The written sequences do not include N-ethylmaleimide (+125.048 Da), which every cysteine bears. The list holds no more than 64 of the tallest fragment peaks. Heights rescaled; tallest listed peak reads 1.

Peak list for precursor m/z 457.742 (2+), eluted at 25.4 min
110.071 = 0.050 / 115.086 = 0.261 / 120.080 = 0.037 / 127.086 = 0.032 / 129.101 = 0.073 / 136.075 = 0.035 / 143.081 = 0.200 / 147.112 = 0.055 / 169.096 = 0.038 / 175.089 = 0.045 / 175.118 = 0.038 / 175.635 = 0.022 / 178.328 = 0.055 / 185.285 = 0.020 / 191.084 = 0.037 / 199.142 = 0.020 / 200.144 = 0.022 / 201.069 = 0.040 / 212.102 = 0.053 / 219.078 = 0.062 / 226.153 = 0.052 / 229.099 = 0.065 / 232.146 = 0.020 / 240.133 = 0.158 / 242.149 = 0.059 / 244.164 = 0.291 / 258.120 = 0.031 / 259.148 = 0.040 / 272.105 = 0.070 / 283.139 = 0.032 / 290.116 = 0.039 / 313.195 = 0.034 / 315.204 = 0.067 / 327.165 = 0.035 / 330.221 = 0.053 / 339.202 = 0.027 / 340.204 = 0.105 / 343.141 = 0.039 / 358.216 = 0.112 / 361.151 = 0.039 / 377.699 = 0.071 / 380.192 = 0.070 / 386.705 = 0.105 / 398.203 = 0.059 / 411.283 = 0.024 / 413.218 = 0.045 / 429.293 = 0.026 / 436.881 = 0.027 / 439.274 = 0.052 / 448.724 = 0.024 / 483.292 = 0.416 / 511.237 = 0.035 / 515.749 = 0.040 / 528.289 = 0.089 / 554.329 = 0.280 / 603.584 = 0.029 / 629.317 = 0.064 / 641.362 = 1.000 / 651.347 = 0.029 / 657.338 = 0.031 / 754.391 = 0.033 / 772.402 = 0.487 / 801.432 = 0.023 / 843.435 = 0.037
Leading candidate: AAMSAPAAPK
Probability correct: 0.99
Modifications: none | Formula: C39H67N11O12S | Intensity explained: 73% | Measured neutral mass: 913.469 Da | Residues the ladder does not order: P6-A7
Annotated peaks:
m/z 641.36: y7
m/z 772.40: y8
m/z 483.29: y5
m/z 244.16: y2
m/z 554.33: y6
m/z 115.09: a2
m/z 143.08: b2
m/z 240.13: int(APA)
m/z 386.71: y8^2+
m/z 129.10: y1-18
m/z 377.70: y8-18^2+
m/z 272.11: int(AMS-18)
m/z 315.20: y3
m/z 219.08: int(MS)
m/z 242.15: y5^2+
m/z 147.11: y1
m/z 226.15: y2-18
m/z 413.22: y9-18^2+
m/z 201.07: int(MS-18)
m/z 290.12: int(AMS)
m/z 343.14: b4-18
m/z 361.15: b4
m/z 169.10: int(AP)
m/z 843.44: y9
m/z 191.08: int(MS-28)
m/z 327.17: int(SAPA)
m/z 511.24: b6-18
m/z 754.39: y8-18

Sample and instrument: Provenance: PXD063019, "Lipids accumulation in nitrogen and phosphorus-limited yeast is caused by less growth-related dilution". The study covers Yarrowia lipolytica and Rhodotorula toruloides. Sample details: strain: IFO0880; material: cells; method: label-free data-dependent acquisition, Orbitrap Fusion Lumos. Proteolysis was carried out with trypsin. Ions fragmented via HCD.